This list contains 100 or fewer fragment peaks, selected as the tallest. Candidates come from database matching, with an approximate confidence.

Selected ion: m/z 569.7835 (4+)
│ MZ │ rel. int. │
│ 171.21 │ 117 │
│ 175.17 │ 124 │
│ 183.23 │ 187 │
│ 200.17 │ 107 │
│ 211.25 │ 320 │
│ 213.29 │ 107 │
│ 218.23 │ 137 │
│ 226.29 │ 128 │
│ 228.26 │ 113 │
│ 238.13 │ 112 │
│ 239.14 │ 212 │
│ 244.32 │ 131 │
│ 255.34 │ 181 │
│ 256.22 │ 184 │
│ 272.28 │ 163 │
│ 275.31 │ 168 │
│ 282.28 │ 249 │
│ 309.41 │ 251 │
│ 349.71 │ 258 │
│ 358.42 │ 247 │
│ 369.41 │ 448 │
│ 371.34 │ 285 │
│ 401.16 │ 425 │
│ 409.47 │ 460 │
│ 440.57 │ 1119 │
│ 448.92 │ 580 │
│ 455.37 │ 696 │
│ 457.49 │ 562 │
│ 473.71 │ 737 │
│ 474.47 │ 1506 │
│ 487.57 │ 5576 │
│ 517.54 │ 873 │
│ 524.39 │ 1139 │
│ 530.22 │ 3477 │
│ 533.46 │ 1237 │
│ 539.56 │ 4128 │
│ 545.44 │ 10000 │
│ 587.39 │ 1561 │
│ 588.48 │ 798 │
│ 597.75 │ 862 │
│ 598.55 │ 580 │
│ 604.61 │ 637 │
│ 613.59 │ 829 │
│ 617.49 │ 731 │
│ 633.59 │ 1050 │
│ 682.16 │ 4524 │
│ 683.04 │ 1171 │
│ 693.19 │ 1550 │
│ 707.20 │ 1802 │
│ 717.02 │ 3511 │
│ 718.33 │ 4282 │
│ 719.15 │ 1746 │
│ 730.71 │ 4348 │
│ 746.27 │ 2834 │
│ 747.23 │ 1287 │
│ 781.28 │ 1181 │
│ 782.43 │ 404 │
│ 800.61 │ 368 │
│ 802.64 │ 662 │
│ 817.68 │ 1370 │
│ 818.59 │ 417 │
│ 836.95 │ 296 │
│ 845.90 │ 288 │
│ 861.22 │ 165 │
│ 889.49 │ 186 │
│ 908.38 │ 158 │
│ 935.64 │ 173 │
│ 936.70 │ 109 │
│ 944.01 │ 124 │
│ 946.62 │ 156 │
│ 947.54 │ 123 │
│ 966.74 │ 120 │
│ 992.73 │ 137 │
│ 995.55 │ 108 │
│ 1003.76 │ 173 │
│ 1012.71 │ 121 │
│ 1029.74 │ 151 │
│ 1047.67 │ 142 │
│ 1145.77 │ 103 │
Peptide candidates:
- KASGDKETPPAEGEGH[+57.0215]EAPIAK, 30%
- KASGDKETPPAEGEGHE[+57.0215]APIAK, 25%
- KASGDKETPPAEGE[+57.0215]GHEAPIAK, 15%
Too few site-determining ions to place the modification firmly.
Neutral mass: 2275.105 Da
Peak identities for the first candidate:
440.57	y8 2+
633.59	y12 2+
682.16	y13 2+
730.71	y14 2+
487.57	y14 3+
781.28	y15 2+
693.19	y20 3+
717.02	y21 3+
587.39	b6
409.47	b8 2+
533.46	y10 2+ or b11-NH3 2+
588.48	b6 M+1

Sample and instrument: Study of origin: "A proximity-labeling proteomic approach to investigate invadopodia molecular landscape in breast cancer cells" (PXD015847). Sample species: Homo sapiens. Sample conditions: strain: MDA-MB-231; material: cells; extract: avidin pulldown of biotinylated proteins. Enzymatic digestion was performed using trypsin. The data come from LTQ Orbitrap Velos. Fragment masses are of low resolution, good to about 0.5 m/z.